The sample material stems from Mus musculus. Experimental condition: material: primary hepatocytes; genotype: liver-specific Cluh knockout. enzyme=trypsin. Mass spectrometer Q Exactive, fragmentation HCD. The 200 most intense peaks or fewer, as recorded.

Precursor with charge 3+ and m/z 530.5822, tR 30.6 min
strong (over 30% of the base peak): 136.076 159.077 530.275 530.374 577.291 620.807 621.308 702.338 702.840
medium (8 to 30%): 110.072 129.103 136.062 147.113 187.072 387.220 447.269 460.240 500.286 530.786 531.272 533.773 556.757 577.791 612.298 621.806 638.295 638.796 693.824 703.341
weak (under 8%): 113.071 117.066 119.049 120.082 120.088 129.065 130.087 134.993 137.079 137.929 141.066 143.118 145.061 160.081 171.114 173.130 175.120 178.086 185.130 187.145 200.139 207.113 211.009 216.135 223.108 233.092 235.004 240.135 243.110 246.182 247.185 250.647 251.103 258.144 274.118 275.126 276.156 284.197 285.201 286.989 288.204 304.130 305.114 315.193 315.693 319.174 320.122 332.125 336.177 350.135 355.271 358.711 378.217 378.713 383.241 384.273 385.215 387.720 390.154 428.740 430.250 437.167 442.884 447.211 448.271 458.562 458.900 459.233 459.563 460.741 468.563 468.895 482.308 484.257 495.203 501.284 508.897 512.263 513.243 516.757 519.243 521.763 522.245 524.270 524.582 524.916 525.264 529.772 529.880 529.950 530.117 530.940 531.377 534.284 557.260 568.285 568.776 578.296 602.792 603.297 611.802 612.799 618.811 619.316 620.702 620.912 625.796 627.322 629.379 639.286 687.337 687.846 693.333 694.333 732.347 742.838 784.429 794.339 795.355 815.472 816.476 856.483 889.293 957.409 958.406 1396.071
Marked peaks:
* 147.113 = y_1+ +K
* 447.269 = y_4+ +SRG
* 619.316 = y_6+ +GD
* 460.240 = y_9++ +GSR
* 533.773 = y_10++ +F
* 577.291 = y_11++ +S
* 620.807 = y_12++ +S
* 702.338 = y_13++ +Y
* 468.563 = y_13+++
* 187.072 = b_2+ +DA
* 350.135 = b_3+ +Y
* 437.167 = b_4+ +S
* 129.103 = y_1-H2O+
* 130.087 = y_1-NH3+
* 525.264 = y_10-NH3++
* 568.285 = y_11-H2O++
* 568.776 = y_11-NH3++
* 611.802 = y_12-H2O++
* 612.298 = y_12-NH3++
* 693.333 = y_13-H2O++
* 693.824 = y_13-NH3++
* 332.125 = b_3-H2O+
* 159.077 = a_2+
* 524.582 = prec-H2O+++
* 117.066 = internal GS-CO
* 145.061 = internal GS
* 223.108 = internal YS-CO
* 233.092 = internal YS-H2O
* 251.103 = internal YS
* 120.082 = immonium F
* 136.076 = immonium Y
* 137.079 = immonium Y iso1
* 160.081 = a_2+ iso1
* 448.271 = y_4+ iso1
* 460.741 = y_9++ iso1
* 468.895 = y_13+++ iso1
* 524.916 = prec-H2O+++ iso1
* 577.791 = y_11++ iso1
* 578.296 = y_11++ iso2
* 612.799 = y_12-NH3++ iso1
* 621.308 = y_12++ iso1
* 621.806 = y_12++ iso2
* 702.840 = y_13++ iso1
* 703.341 = y_13++ iso2
Likeliest peptide: DAYSSFGSRGDSRGK [0.99]
Mods: none; Theoretical neutral mass: 1588.7230 Da; Mass error: +1.1 ppm; Matched intensity: 60%; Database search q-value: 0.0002; Stretches of unproven order: D1-A2, G7-R9, G10-D11, S12-G14